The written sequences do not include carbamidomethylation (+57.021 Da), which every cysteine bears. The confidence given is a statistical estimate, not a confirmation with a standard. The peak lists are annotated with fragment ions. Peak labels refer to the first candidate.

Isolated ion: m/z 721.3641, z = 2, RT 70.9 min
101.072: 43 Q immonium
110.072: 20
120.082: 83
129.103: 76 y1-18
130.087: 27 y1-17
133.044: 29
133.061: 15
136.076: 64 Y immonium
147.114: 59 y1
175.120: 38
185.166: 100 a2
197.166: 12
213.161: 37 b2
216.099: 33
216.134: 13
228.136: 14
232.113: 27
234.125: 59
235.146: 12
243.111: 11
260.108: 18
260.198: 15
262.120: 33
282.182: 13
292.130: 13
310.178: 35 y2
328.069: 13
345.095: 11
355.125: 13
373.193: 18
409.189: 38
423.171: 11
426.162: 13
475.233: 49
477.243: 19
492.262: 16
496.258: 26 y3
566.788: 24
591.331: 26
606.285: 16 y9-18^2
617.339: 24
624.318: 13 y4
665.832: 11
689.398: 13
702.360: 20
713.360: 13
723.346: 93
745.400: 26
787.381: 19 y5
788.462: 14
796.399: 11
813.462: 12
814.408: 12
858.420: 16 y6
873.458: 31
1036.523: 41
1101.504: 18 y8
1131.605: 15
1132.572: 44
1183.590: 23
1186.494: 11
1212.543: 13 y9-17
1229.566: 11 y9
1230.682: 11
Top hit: IVQNEAYQWYK (near certain, 99%)
Mods: none | Molecular formula: C68H96N16O19 | Share of listed intensity explained: 33% | Bonds covered: 8 of 10 | Source protein: Protein kinase (ABC1, A0A1D8PCI9) | Species: Candida albicans | Neutral mass: 1440.714 Da | Stretches of unproven order: I1-V2, N4-E5

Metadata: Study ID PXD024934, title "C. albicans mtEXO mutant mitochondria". The sample comes from Candida albicans. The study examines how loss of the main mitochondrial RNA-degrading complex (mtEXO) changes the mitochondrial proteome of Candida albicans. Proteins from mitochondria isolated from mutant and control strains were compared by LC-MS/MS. Recorded for this sample: material: isolated mitochondria; extract: FASP trypsin digest. enzyme=trypsin. Measured on LTQ Orbitrap Elite (HCD).